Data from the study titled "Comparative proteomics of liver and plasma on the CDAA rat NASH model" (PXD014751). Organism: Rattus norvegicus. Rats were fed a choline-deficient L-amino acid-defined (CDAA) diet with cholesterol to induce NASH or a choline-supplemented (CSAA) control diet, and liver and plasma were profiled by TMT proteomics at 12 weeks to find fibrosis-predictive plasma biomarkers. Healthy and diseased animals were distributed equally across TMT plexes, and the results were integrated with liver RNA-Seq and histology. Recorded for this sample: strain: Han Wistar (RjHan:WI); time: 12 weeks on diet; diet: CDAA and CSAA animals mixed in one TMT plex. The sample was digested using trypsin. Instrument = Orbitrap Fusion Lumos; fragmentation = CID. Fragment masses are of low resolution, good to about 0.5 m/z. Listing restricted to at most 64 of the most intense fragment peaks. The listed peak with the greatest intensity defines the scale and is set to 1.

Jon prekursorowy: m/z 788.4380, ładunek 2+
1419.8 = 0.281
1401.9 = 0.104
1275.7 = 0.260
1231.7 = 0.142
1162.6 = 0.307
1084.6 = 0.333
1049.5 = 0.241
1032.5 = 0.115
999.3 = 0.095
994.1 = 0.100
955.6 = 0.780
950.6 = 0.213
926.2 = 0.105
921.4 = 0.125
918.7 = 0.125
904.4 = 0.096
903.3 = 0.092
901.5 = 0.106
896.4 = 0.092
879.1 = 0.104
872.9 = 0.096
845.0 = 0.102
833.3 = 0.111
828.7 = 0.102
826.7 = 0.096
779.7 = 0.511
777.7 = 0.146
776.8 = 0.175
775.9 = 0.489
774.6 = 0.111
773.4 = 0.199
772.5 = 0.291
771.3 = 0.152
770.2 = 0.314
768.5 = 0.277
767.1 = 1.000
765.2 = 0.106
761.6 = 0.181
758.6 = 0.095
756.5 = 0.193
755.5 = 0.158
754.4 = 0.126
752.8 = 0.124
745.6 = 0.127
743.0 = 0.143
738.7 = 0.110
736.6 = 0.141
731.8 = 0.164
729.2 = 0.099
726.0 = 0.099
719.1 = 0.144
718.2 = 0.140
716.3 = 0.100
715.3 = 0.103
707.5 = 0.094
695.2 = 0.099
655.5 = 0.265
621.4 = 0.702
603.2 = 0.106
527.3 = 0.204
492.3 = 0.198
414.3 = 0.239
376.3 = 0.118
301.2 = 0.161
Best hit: [TMT6plex]-ALLQQGDEFLGR, probability 0.99
Monoisotopic mass: 1574.8619 Da
Precursor mass error: -0.3 ppm
Explained intensity: 39%
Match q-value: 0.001
Measured neutral mass: 1574.861 Da
Specificity: one end was not made by the enzyme
Order taken from the database: Q5-D7, L10-G11
Fragment annotation:
1419.8 = 0.281 (none)
1401.9 = 0.104 (b11)
1275.7 = 0.260 (y11)
1231.7 = 0.142 (b9)
1162.6 = 0.307 (y10)
1084.6 = 0.333 (b8)
1049.5 = 0.241 (y9)
1032.5 = 0.115 (y9-NH3)
999.3 = 0.095 (none)
994.1 = 0.100 (none)
955.6 = 0.780 (b7)
950.6 = 0.213 (none)
926.2 = 0.105 (none)
921.4 = 0.125 (y8)
918.7 = 0.125 (none)
904.4 = 0.096 (none)
903.3 = 0.092 (none)
901.5 = 0.106 (none)
896.4 = 0.092 (none)
879.1 = 0.104 (none)
872.9 = 0.096 (none)
845.0 = 0.102 (none)
833.3 = 0.111 (none)
828.7 = 0.102 (none)
826.7 = 0.096 (none)
779.7 = 0.511 (parent-H2O^2+)
777.7 = 0.146 (none)
776.8 = 0.175 (none)
775.9 = 0.489 (none)
774.6 = 0.111 (none)
773.4 = 0.199 (none)
772.5 = 0.291 (none)
771.3 = 0.152 (none)
770.2 = 0.314 (none)
768.5 = 0.277 (none)
767.1 = 1.000 (none)
765.2 = 0.106 (none)
761.6 = 0.181 (none)
758.6 = 0.095 (none)
756.5 = 0.193 (none)
755.5 = 0.158 (a5)
754.4 = 0.126 (none)
752.8 = 0.124 (none)
745.6 = 0.127 (none)
743.0 = 0.143 (none)
738.7 = 0.110 (none)
736.6 = 0.141 (none)
731.8 = 0.164 (none)
729.2 = 0.099 (none)
726.0 = 0.099 (none)
719.1 = 0.144 (none)
718.2 = 0.140 (none)
716.3 = 0.100 (none)
715.3 = 0.103 (none)
707.5 = 0.094 (none)
695.2 = 0.099 (none)
655.5 = 0.265 (b4)
621.4 = 0.702 (y5)
603.2 = 0.106 (none)
527.3 = 0.204 (b3)
492.3 = 0.198 (y4)
414.3 = 0.239 (b2)
376.3 = 0.118 (none)
301.2 = 0.161 (b1)